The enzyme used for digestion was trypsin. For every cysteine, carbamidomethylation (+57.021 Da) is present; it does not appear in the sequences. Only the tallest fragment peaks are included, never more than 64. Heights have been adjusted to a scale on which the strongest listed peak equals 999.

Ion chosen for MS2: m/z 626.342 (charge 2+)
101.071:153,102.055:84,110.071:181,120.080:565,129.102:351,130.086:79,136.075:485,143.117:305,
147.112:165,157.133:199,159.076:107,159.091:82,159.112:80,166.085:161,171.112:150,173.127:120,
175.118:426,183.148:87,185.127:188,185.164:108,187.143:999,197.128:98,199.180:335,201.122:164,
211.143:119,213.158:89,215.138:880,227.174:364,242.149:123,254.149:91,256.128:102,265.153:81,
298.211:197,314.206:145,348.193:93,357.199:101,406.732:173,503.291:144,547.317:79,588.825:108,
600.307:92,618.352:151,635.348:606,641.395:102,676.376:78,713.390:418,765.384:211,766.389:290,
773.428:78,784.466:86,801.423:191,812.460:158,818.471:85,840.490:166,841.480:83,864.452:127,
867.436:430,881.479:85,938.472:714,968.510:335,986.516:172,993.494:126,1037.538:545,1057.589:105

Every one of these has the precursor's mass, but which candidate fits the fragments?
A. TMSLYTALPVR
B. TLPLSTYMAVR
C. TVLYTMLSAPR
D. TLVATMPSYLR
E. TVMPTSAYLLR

D

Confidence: near certain
Ion assignments: 175.118 = y1 +R; 635.348 = y5; 766.389 = y6 +M; 867.436 = y7 +T; 938.472 = y8 +A; 1037.538 = y9 +V; 215.138 = b2 +TL; 314.206 = b3 +V; 197.128 = b2-18; 187.143 = a2; 143.117 = int VA-28; 171.112 = int VA; 185.164 = int LV-28; 213.158 = int LV; 136.075 = Imm-Y